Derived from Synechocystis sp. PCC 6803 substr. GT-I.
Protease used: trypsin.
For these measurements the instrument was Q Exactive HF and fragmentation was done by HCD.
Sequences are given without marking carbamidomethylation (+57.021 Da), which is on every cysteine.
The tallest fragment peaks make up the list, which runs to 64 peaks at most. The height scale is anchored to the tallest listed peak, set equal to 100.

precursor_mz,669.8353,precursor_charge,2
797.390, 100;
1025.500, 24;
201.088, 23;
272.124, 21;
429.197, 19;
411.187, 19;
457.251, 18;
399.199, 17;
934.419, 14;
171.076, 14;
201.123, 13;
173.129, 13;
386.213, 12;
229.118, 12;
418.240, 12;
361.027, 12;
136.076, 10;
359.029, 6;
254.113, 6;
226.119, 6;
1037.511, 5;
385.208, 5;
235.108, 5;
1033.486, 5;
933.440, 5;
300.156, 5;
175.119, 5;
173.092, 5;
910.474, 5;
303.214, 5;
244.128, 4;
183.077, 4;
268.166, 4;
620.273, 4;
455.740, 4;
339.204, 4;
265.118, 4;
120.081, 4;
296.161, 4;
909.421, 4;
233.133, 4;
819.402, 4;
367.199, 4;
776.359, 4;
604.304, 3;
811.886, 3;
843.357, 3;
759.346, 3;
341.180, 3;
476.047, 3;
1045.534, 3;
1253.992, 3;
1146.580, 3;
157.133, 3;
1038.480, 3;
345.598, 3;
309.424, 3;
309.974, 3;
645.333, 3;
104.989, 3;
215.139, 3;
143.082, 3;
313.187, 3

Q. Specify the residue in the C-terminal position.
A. Arginine [R].

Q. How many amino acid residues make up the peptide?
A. It has 12 residues.

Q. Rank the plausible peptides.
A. EAIDLPQDAPNR
How sure: firm, 99%
Also possible: none in contention

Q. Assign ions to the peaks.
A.
  173.092 a2
  175.119 y1
  183.077 b2-H2O
  201.088 b2
  201.123 int. ID-CO
  226.119 int. PQ
  229.118 int. ID
  296.161 b3-H2O
  300.156 int. AID
  339.204 int. LPQ
  386.213 y3
  399.199 y7^2
  411.187 b4-H2O
  429.197 b4
  455.740 y8^2
  457.251 y4
  797.390 y7
  910.474 y8
  1025.500 y9
  1033.486 b10-NH3

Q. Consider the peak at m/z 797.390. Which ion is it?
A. At m/z 797.390 the ion is y7, which denotes the last 7 residues (PQDAPNR), charge 1+.